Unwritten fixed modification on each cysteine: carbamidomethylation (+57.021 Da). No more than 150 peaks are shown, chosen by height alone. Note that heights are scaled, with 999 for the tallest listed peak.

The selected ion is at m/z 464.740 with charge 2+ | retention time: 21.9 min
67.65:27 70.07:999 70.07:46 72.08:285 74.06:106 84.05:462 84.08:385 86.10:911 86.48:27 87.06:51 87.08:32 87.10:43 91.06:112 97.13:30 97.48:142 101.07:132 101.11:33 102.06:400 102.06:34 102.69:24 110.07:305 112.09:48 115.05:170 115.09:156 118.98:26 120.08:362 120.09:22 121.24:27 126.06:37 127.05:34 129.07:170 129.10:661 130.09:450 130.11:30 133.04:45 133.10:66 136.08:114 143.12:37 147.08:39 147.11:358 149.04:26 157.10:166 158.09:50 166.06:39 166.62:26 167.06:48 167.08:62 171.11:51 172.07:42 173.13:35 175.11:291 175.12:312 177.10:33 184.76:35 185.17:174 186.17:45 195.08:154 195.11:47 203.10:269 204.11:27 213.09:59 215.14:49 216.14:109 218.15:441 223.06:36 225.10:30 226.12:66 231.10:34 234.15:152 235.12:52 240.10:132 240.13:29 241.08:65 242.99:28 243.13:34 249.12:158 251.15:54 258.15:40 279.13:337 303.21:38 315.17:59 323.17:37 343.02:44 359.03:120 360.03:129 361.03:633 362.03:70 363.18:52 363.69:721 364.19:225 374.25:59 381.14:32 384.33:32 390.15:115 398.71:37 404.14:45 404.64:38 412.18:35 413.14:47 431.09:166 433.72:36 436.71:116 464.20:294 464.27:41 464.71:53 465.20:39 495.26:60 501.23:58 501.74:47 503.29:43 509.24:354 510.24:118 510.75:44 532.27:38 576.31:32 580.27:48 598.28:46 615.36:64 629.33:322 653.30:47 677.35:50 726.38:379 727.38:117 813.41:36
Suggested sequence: TTPPQADAK
Certainty: high
Next best: n/a
Mods: none | Monoisotopic mass: 927.4662 Da | Bonds covered: 5 of 8 | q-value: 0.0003 | From protein: Acyl-CoA dehydrogenase family member 11 (Acad11, Q80XL6) | Location: 360-368 | Order not shown by the fragments: Q5-D7
What each peak is: immonium P = 70.07; a1 = 74.06; immonium Q-NH3 = 84.05; immonium K-NH3 = 84.08; immonium Q = 101.07; immonium K = 101.11; y1-H2O = 129.10; y1-NH3 = 130.09; y1-H2O 13C = 130.11; y1 = 147.11; a2 = 175.11; b2 = 203.10; b2 13C = 204.11; y2 = 218.15; y6^2 = 315.17; internal-PPQ = 323.17; y7^2 = 363.69; y7^2 13C = 364.19; internal-PQAD = 412.18; internal-PPQAD = 509.24; internal-PPQAD 13C = 510.24; y5 = 532.27; internal-PPQADA = 580.27; y6 = 629.33; y7 = 726.38; y7 13C = 727.38

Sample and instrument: Sampled organism(s): Mus musculus. The sample: strain: Pkd1 flox/flox; Pax8rtTA; TetOCre; material: primary kidney cell culture; extract: anti-Anks3 immunoprecipitate, 75 kDa gel band. Proteolysis: trypsin. The peptides were measured on Q Exactive Plus.